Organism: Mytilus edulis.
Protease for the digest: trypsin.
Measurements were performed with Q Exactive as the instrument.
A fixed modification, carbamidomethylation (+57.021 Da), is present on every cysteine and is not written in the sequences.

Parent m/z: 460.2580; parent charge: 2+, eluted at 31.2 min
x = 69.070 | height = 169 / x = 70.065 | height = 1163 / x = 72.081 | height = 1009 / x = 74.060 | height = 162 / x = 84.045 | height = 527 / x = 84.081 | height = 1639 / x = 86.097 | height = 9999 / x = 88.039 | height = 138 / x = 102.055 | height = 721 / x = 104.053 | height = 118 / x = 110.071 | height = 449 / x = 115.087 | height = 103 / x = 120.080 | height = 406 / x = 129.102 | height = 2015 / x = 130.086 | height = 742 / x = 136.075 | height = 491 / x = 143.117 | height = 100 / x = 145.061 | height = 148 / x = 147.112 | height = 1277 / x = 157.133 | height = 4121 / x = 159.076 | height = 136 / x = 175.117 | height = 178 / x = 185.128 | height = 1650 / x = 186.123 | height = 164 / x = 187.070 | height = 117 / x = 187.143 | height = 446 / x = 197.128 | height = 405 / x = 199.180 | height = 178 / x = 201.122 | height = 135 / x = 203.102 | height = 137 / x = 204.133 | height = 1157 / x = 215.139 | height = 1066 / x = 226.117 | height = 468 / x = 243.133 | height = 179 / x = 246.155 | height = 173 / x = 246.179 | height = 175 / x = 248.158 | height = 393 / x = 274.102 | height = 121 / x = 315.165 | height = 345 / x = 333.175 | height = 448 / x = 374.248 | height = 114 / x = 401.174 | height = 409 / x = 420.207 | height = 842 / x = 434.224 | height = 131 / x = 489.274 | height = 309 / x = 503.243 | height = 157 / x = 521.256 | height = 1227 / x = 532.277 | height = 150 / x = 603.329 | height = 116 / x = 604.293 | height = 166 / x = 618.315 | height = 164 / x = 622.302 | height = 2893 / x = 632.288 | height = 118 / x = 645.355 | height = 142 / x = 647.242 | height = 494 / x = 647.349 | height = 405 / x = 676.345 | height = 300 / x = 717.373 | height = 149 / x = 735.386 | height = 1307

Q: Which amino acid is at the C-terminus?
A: K = lysine.

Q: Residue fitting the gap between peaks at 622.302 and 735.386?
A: A difference of 113.084 is observed; it matches leucine or isoleucine (L/I), residue mass 113.084.

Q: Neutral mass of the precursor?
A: The neutral mass is 918.501 Da, from (m/z − 1.00728) × 2.

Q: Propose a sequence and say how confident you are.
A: ALITTSEGK, 99%

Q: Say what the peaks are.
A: 74.060 = Imm-T, 84.045 = Imm-E-H2O, 84.081 = Imm-K-NH3, 86.097 = Imm-L/I, 102.055 = Imm-E, 129.102 = y1-H2O, 130.086 = y1-NH3, 147.112 = y1, 157.133 = a2, 159.076 = internal-EG-CO, 185.128 = b2, 186.123 = y2-H2O, 187.070 = internal-EG, 187.143 = internal-IT-CO, 197.128 = internal-IT-H2O, 203.102 = internal-TT, 204.133 = y2, 215.139 = internal-IT, 274.102 = internal-SEG, 315.165 = y3-H2O, 333.175 = y3, 420.207 = y4, 503.243 = y5-H2O, 521.256 = y5, 604.293 = y6-H2O, 622.302 = y6, 717.373 = y7-H2O, 735.386 = y7

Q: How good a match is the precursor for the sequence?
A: Against the calculated m/z of 460.2584, the error is -0.8 ppm.

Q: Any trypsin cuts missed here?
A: The peptide contains none.

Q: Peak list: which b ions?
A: b2.